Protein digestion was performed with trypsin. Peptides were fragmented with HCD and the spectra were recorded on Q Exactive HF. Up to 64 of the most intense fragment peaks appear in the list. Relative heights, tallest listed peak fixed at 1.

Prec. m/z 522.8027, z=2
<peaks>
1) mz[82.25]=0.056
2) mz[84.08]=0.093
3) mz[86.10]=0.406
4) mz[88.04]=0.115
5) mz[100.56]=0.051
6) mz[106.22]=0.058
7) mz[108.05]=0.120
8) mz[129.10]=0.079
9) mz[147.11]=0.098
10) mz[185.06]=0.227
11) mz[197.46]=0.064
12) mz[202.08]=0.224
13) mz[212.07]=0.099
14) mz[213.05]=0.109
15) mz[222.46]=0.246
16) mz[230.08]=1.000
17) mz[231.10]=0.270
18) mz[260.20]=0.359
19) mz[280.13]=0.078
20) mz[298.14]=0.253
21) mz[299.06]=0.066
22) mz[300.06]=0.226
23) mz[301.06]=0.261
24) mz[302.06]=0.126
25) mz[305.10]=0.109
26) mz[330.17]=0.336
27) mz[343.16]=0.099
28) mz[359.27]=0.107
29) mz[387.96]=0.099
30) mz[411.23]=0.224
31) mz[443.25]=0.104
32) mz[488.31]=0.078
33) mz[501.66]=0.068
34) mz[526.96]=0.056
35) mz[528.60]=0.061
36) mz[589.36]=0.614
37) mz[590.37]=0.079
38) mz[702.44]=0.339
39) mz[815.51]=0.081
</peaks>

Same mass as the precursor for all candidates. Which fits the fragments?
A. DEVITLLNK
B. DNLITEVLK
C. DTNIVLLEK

The answer is DNLITEVLK, option B. Matched b and y ions by option: 1 for A, 8 for B and 1 for C.

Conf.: near certain
Peak identities:
ion	m/z
imm. K-NH3	84.08
imm. L/I	86.10
a1	88.04
y1-H2O	129.10
y1	147.11
a2	202.08
b2-H2O	212.07
b2-NH3	213.05
b2	230.08
internal TE	231.10
y2	260.20
internal TEV	330.17
b3	343.16
y3	359.27
internal ITEV	443.25
y4	488.31
y5	589.36
y6	702.44